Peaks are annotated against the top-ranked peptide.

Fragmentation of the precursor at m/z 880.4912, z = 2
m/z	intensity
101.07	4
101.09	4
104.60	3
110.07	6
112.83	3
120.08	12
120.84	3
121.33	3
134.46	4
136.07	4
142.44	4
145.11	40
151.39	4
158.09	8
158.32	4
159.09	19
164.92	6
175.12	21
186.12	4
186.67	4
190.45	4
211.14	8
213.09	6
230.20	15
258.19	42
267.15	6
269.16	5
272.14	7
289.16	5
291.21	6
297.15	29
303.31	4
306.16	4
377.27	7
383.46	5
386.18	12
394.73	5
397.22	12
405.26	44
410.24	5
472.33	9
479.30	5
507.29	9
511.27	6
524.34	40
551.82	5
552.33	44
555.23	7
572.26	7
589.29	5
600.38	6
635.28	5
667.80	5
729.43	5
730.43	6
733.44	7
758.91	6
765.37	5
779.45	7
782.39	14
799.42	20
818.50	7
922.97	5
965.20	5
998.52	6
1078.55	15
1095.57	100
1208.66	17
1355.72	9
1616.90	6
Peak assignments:
ion	m/z
y1	175.12
y2	289.16
y4	589.29
y6	799.42
y8	998.52
y9	1095.57
y10	1208.66
y11	1355.72
b1	258.19
b2	405.26
b3	552.33
y1-NH3	158.09
y2-NH3	272.14
y3-NH3	386.18
y4-NH3	572.26
y6-NH3	782.39
y9-NH3	1078.55
a1	230.20
a2	377.27
a3	524.34
internal LP	211.14
internal PAQ	297.15
internal PLW	397.22
internal LPAQ	410.24
internal PAQPL	507.29
internal PLWN	511.27
imm. Q	101.07
imm. F	120.08
imm. W	159.09
intact tag	145.11
ID: [iTRAQ4plex]-LFFLPAQPLWNNR
Certainty: 0.99
Modified residues: an iTRAQ 4-plex tag on the N-terminus; Molecular formula: C83[13C]3H126N21[15N]O18; Theoretical neutral mass: 1758.9691 Da; Mass error: -0.7 ppm; Organism: Mus musculus; Measured neutral mass: 1758.968 Da; Stretches of unproven order: A6-Q7, P8-L9, W10-N11

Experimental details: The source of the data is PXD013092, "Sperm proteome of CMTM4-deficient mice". The sample was sourced from Mus musculus. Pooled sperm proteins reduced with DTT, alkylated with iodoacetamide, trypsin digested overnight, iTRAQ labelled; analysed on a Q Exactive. Conditions of this sample: material: sperm; itraq mix: Cmtm4 knockout and wild type. The protein sample was treated with trypsin for digestion. MS instrument: Q Exactive.